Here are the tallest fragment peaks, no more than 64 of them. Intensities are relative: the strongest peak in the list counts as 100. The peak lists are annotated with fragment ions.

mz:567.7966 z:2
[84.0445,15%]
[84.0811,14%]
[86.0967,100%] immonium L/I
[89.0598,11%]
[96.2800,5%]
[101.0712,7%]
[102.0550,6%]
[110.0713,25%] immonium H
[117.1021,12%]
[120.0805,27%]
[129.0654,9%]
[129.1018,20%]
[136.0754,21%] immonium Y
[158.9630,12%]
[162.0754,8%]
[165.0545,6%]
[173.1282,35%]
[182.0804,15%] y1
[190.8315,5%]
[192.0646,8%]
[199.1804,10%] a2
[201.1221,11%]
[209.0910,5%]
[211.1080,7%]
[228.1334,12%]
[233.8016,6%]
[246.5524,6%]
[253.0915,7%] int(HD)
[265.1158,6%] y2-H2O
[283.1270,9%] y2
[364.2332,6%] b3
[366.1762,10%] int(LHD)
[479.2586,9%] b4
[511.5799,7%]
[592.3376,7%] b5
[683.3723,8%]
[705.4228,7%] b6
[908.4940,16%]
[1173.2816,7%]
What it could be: {"LLHDILM(+15.99)TY": "99%"}
Modifications: oxidation on M7
Precursor mass error: -0.4 ppm
Intensity explained: 45%
Bonds covered: 6 of 8
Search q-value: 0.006
Protein: TBC1 domain family member 15 (TBC1D15, Q8TC07)
Residues: 435-443
Organism: Homo sapiens
Order not fixed by the main ion series: L1-H3

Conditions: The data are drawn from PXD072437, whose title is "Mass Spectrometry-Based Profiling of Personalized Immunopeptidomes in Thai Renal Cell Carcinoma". The sample comes from Homo sapiens. Recorded for this sample: material: kidney tumour tissue; clinical group: renal cell carcinoma; extract: HLA class I immunopeptides (W6/32 immunoprecipitation); fraction: 7. Enzyme field: none; sample not digested. Source instrument: Q Exactive HF.